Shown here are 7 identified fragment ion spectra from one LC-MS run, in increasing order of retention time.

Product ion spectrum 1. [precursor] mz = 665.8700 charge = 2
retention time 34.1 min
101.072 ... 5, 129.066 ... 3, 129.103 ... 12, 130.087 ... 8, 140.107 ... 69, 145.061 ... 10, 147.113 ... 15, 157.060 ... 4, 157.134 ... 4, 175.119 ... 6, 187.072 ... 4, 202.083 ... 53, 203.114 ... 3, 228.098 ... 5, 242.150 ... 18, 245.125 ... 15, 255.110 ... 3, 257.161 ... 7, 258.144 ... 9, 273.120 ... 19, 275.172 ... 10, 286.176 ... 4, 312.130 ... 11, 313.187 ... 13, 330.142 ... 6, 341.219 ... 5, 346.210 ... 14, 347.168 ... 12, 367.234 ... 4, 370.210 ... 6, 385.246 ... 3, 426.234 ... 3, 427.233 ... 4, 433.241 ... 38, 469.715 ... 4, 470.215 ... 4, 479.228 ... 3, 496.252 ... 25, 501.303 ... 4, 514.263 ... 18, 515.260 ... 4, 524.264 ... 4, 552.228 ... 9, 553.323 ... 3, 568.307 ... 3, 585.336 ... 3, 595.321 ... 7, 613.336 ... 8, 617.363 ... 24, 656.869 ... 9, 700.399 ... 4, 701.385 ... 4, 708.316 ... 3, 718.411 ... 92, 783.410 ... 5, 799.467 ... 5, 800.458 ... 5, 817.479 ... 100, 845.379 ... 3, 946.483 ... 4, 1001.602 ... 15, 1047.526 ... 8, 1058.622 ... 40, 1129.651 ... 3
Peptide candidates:
#1 SGGAGK[Propionyl]VTK[Propionyl]SAQK (confidence 0.90)
Precursor error: +0.2 ppm | Organism: Homo sapiens | Measured neutral mass: 1329.725 Da | Order not fixed by the main ion series: S1-G2
Fragment matches: y1 at 147.11, y2 at 275.17, y3 at 346.21, y4 at 433.24, y5 at 617.36, y6 at 718.41, y7 at 817.48, y8 at 1001.60, y8++ at 501.30, y9 at 1058.62, y10 at 1129.65, b2 at 145.06, b3 at 202.08, b4 at 273.12, b5 at 330.14, b6 at 514.26, b7 at 613.34, y1-H2O at 129.10, y1-NH3 at 130.09, y2-H2O at 257.16, y2-NH3 at 258.14, y6-H2O at 700.40, y6-NH3 at 701.39, y7-H2O at 799.47, y7-NH3 at 800.46, y11-NH3++ at 585.34, b4-H2O at 255.11, b5-H2O at 312.13, b6-H2O at 496.25, b7-H2O at 595.32, a4 at 245.13, precursor-H2O++ at 656.87, internal GA at 129.07, internal GK[Propionyl] at 242.15, internal TK[Propionyl] at 286.18, internal AGK[Propionyl] at 313.19, internal GK[Propionyl]V at 341.22, internal K[Propionyl]VT-H2O at 367.23, internal GAGK[Propionyl] at 370.21, internal K[Propionyl]VT at 385.25, imm. Q at 101.07

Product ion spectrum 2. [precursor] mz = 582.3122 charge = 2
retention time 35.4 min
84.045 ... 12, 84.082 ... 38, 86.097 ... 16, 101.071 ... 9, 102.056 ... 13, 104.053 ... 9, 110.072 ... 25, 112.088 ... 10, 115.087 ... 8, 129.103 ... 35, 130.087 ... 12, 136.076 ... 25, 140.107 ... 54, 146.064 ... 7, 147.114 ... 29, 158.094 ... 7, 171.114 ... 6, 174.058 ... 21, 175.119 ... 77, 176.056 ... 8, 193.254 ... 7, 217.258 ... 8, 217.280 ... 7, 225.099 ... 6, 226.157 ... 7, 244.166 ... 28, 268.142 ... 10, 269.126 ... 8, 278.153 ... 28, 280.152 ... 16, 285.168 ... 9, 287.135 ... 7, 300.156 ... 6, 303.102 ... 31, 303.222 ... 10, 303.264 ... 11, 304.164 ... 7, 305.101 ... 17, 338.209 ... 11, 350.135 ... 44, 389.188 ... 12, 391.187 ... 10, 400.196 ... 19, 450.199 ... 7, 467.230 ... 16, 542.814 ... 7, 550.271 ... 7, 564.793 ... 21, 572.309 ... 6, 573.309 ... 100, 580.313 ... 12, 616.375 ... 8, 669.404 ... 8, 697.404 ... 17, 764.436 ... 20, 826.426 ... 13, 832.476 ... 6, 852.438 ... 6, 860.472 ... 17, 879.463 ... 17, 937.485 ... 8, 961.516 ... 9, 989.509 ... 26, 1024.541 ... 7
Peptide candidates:
#1 QRDK[Propionyl]LYER (confidence 0.90)
Precursor error: +0.3 ppm | Organism: Homo sapiens | Measured neutral mass: 1162.610 Da | Order not fixed by the main ion series: Q1-R2
Fragment matches: y1 at 175.12, y2 at 304.16, y3 at 467.23, y4 at 580.31, y5 at 764.44, y6 at 879.46, b2 at 285.17, b3 at 400.20, b5 at 697.40, b6 at 860.47, b7 at 989.51, y1-NH3 at 158.09, y2-NH3 at 287.14, y3-NH3 at 450.20, b2-NH3 at 268.14, a1 at 101.07, a5 at 669.40, a6 at 832.48, a7 at 961.52, precursor-H2O++ at 573.31, imm. E-H2O at 84.05, imm. L/I at 86.10, imm. E at 102.06, imm. R-NH3 at 112.09, imm. Y at 136.08

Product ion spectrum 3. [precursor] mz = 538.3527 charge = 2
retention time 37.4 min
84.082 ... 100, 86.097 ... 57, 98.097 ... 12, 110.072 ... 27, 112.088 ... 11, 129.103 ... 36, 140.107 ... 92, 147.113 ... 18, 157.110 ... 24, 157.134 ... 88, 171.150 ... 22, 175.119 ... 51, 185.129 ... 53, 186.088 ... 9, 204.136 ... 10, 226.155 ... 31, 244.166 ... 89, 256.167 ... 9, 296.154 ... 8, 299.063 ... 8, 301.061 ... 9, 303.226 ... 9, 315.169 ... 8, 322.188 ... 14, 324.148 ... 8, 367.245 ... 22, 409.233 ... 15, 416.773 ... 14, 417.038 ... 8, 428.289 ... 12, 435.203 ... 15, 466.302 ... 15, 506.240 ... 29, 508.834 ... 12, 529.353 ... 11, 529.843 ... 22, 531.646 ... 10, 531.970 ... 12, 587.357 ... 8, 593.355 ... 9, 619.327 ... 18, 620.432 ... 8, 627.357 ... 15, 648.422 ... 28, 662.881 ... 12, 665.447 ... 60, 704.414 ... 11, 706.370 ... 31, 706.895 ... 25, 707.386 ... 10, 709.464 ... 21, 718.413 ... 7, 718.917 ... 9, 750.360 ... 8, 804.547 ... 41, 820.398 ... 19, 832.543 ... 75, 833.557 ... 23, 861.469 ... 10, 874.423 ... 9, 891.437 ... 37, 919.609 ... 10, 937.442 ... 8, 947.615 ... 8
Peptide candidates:
#1 RPLPK[Propionyl]K[Propionyl]PK (confidence 0.90)
Precursor error: -0.5 ppm | Organism: Homo sapiens | Measured neutral mass: 1074.691 Da | Order not fixed by the main ion series: P2-L3, P4-K5
Fragment matches: y1 at 147.11, y2 at 244.17, y3 at 428.29, y5 at 709.46, y7 at 919.61, b3 at 367.25, b5 at 648.42, b6 at 832.54, b6++ at 416.77, y1-H2O at 129.10, y2-H2O at 226.16, a6 at 804.55, precursor-H2O++ at 529.35, precursor-NH3++ at 529.84, internal PK[Propionyl]K[Propionyl] at 466.30, imm. K-NH3 at 84.08, imm. L/I at 86.10, imm. R-NH3 at 112.09

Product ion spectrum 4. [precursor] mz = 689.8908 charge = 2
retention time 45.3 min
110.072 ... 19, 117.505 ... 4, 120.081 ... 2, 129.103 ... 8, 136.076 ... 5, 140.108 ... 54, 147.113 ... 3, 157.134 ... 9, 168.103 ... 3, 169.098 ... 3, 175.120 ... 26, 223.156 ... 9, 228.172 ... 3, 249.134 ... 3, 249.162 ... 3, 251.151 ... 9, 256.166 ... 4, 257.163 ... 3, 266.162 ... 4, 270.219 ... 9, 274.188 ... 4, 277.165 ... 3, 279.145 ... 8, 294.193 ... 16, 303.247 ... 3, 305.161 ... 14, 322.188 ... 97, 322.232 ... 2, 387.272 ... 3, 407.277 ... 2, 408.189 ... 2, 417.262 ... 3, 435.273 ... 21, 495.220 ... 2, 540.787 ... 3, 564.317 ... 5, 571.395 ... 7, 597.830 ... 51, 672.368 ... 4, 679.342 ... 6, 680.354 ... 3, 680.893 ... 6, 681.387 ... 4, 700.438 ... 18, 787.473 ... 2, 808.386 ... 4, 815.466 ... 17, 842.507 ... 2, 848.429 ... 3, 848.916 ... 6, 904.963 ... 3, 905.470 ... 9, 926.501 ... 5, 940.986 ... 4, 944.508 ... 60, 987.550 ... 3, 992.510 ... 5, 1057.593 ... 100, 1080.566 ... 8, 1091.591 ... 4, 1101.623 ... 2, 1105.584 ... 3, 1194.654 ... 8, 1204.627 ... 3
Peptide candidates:
#1 K[Propionyl]HIEDEK[Propionyl]LVR (confidence 0.85)
Precursor error: +3.9 ppm | Organism: Homo sapiens | Measured neutral mass: 1377.767 Da | Order not fixed by the main ion series: none
Fragment matches: y1 at 175.12, y2 at 274.19, y3 at 387.27, y4 at 571.40, y5 at 700.44, y6 at 815.47, y7 at 944.51, y8 at 1057.59, y9 at 1194.65, y9++ at 597.83, b2 at 322.19, b3 at 435.27, b4 at 564.32, b5 at 679.34, b6 at 808.39, b7 at 992.51, b8 at 1105.58, y2-NH3 at 257.16, y7-H2O at 926.50, b2-NH3 at 305.16, b3-H2O at 417.26, a1 at 157.13, a2 at 294.19, a3 at 407.28, internal HI-CO at 223.16, internal HI at 251.15, internal HIED at 495.22, imm. H at 110.07

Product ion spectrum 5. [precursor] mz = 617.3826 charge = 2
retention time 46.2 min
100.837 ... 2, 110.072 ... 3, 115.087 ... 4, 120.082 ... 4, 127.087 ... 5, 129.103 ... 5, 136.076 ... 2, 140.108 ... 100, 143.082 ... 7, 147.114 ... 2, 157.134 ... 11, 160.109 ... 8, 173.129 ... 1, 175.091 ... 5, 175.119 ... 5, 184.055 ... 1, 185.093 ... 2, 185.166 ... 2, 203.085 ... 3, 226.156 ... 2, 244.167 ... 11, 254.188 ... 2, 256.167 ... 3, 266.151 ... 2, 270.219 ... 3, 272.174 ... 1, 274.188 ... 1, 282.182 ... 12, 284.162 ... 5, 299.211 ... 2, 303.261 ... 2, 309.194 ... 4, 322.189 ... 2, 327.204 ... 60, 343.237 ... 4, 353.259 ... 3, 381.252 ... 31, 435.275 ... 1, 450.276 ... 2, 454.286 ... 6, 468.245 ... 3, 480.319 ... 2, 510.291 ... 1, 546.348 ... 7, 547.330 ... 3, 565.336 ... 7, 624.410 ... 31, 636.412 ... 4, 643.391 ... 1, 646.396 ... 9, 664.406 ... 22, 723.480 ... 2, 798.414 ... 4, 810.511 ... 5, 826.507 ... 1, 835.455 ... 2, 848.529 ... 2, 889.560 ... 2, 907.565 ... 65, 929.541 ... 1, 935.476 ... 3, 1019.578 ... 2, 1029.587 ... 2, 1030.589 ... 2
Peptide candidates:
#1 AAK[Propionyl]PSVPK[Propionyl]VPK (confidence 0.90)
Precursor error: +1.1 ppm | Organism: Homo sapiens | Measured neutral mass: 1232.751 Da | Order not fixed by the main ion series: P7-K8
Fragment matches: y1 at 147.11, y2 at 244.17, y3 at 343.24, y5 at 624.41, y6 at 723.48, y7 at 810.51, y8 at 907.57, y8++ at 454.29, y9++ at 546.35, b2 at 143.08, b3 at 327.20, y1-H2O at 129.10, y2-H2O at 226.16, y8-H2O at 889.56, b3-H2O at 309.19, a2 at 115.09, a3 at 299.21, internal PS at 185.09, internal K[Propionyl]P-CO at 254.19, internal AK[Propionyl] at 256.17, internal PSV-H2O at 266.15, internal K[Propionyl]P at 282.18, internal PSV at 284.16, internal VPK[Propionyl] at 381.25, internal VPK[Propionyl]V at 480.32, internal PSVPK[Propionyl] at 565.34, internal PSVPK[Propionyl]V at 664.41

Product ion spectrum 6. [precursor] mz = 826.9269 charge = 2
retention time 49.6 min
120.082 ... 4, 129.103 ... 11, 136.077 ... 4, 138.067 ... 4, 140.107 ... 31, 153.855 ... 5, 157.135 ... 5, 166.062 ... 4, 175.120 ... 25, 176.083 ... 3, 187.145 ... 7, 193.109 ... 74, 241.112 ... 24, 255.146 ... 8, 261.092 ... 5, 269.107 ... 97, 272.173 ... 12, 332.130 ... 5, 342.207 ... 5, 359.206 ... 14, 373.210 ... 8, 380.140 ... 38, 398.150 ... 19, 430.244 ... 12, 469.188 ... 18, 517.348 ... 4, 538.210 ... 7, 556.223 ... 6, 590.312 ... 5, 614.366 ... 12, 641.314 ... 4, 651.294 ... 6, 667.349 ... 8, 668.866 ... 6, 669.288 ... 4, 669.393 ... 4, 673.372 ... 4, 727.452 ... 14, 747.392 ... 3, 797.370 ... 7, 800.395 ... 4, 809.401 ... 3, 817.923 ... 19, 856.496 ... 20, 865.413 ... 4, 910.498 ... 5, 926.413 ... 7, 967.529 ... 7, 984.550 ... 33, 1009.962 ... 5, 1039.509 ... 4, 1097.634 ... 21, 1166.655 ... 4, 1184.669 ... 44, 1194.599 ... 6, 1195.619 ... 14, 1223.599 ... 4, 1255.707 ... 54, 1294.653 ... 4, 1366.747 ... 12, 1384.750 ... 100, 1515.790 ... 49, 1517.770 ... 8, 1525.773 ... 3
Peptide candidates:
#1 HMEASLQELK[Propionyl]ASPR (confidence 0.90)
Precursor error: +2.5 ppm | Organism: Homo sapiens | Measured neutral mass: 1651.839 Da | Order not fixed by the main ion series: none
Fragment matches: y1 at 175.12, y2 at 272.17, y3 at 359.21, y4 at 430.24, y5 at 614.37, y6 at 727.45, y7 at 856.50, y8 at 984.55, y9 at 1097.63, y10 at 1184.67, y11 at 1255.71, y12 at 1384.75, y13 at 1515.79, b2 at 269.11, b3 at 398.15, b4 at 469.19, b5 at 556.22, b7 at 797.37, b8 at 926.41, b11 at 1294.65, y2-NH3 at 255.15, y8-NH3 at 967.53, y10-H2O at 1166.66, y12-H2O at 1366.75, b3-H2O at 380.14, b5-H2O at 538.21, b6-H2O at 651.29, a2 at 241.11, precursor-H2O++ at 817.92, internal ME at 261.09, internal MEA at 332.13

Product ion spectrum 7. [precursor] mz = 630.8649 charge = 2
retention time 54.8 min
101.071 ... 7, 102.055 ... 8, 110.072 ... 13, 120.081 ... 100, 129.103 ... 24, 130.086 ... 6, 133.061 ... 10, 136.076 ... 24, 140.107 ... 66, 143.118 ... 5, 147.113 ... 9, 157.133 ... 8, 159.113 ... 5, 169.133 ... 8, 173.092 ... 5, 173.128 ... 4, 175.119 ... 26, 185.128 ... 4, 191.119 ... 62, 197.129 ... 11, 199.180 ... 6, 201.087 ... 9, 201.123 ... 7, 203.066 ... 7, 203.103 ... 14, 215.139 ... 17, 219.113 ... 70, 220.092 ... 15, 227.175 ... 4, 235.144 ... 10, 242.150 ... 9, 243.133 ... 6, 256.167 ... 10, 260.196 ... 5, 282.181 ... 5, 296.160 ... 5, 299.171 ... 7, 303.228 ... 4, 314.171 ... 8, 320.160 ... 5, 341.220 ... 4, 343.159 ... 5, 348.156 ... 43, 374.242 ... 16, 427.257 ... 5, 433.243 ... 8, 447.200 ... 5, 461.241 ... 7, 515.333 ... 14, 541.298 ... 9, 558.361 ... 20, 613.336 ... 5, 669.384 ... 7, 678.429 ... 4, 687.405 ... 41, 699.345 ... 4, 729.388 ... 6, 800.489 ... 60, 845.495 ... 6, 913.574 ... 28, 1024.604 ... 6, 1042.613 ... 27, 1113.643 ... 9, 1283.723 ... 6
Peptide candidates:
#1 FAEIIEK[Propionyl]NLK (confidence 0.90)
Precursor error: +2.1 ppm | Organism: Homo sapiens | Measured neutral mass: 1259.715 Da | Order not fixed by the main ion series: F1-A2
Fragment matches: y1 at 147.11, y2 at 260.20, y3 at 374.24, y4 at 558.36, y5 at 687.41, y6 at 800.49, y7 at 913.57, y8 at 1042.61, b2 at 219.11, b3 at 348.16, b4 at 461.24, y1-H2O at 129.10, y1-NH3 at 130.09, y8-H2O at 1024.60, a2 at 191.12, a3 at 320.16, a4 at 433.24, internal AE-CO at 173.09, internal II-CO at 199.18, internal AE at 201.09, internal EI-CO at 215.14, internal II at 227.18, internal EI at 243.13, internal EK[Propionyl]-H2O at 296.16, internal K[Propionyl]N at 299.17, internal EK[Propionyl] at 314.17, internal IEK[Propionyl] at 427.26, internal IEK[Propionyl]N at 541.30, imm. E at 102.06, imm. F at 120.08

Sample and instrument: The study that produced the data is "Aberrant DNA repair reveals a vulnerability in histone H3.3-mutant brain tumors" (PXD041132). The material is from Homo sapiens. Recorded for this sample: strain: U2OS; material: cells (histone gel bands from total extract). Proteins were proteolysed with trypsin. Peptides were fragmented with HCD and the spectra were recorded on Q Exactive HF.